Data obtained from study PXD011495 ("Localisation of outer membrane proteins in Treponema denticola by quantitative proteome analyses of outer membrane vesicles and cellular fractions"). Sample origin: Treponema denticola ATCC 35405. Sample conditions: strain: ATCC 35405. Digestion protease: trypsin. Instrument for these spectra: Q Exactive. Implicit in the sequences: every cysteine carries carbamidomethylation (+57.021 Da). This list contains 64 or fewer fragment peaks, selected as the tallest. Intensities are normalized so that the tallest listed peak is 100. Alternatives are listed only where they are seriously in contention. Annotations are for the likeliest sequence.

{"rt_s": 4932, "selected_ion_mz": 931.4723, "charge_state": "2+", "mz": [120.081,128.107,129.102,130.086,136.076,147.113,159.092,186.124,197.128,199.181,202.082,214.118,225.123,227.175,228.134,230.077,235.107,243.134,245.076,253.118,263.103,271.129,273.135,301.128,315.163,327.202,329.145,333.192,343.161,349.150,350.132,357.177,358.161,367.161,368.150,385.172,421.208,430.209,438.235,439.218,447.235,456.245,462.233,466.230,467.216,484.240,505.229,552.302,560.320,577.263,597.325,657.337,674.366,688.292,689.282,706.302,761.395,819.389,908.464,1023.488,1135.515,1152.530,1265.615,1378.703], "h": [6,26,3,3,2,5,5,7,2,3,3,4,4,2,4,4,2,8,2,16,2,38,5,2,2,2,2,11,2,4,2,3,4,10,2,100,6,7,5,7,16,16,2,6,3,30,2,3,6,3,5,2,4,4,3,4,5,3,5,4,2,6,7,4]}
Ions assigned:
y1 147.11
y2 333.19
y3 447.24
y4 560.32
y5 674.37
y6 761.40
y7 908.46
y8 1023.49
y9 1152.53
y10 1265.62
y11 1378.70
b2 271.13
b3 385.17
b4 484.24
b5 597.33
y1-H2O 129.10
y1-NH3 130.09
y3-NH3 430.21
y5-NH3 657.34
y9-NH3 1135.52
b2-H2O 253.12
b3-H2O 367.16
b4-H2O 466.23
b4-NH3 467.22
a1 128.11
a2 243.13
a3 357.18
a4 456.25
internal NV-CO 186.12
internal II-CO 199.18
internal SN 202.08
internal NV 214.12
internal II 227.18
internal NL 228.13
internal DN 230.08
internal FS 235.11
internal ED 245.08
internal DF 263.10
internal NW-CO 273.14
internal NW 301.13
internal NVI 327.20
internal DNV 329.15
internal FSN 349.15
internal DFS 350.13
internal IED 358.16
internal FSNL 462.23
internal IEDF 505.23
imm. F 120.08
imm. W 159.09
Ranked matches:
1. [+42.0106]-LDNVIIEDFSNLNWK | 0.75
2. none of these | 0.25
Precursor neutral mass: 1860.930 Da